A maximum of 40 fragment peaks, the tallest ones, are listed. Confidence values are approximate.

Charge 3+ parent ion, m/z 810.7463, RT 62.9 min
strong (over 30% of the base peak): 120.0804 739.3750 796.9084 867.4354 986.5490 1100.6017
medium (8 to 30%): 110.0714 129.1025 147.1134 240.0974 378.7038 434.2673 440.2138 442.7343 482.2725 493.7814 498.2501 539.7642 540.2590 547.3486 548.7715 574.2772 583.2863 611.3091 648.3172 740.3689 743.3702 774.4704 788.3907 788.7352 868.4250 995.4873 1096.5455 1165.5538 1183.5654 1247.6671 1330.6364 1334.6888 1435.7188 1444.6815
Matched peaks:
120.0804 → imm. F
129.1025 → y1-H2O
147.1134 → y1
434.2673 → y4
440.2138 → internal PDNI
482.2725 → b4
493.7814 → y9++
498.2501 → b8++
539.7642 → b9-H2O++
540.2590 → b9-NH3++
547.3486 → y5
548.7715 → b9++
583.2863 → b10-H2O++
611.3091 → b5
739.3750 → b6
774.4704 → y7
867.4354 → b7
986.5490 → y9
995.4873 → b8
1096.5455 → b9
1100.6017 → y10
1165.5538 → b10-H2O
1183.5654 → b10
1247.6671 → y11
1330.6364 → b11
1334.6888 → y12
1435.7188 → y13
1444.6815 → b12
Sequences that fit:
- RPLDEQQQTSFNPDNIISSLK 99%
Mods: none | Intensity explained: 76% | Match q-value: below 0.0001 | Protein match: Transforming growth factor-beta receptor-associated protein 1 (Tgfbrap1, Q3UR70) | Taxon: Mus musculus | Observed mass: 2429.217 Da | Order taken from the database: R1-D4, P13-D14, N15-I16, S18-L20

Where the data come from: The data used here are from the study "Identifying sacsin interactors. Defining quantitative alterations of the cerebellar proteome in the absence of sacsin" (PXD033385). Organisms in this study: Homo sapiens and Mus musculus. Peptides were produced with trypsin as the protease. Fragmentation used: HCD.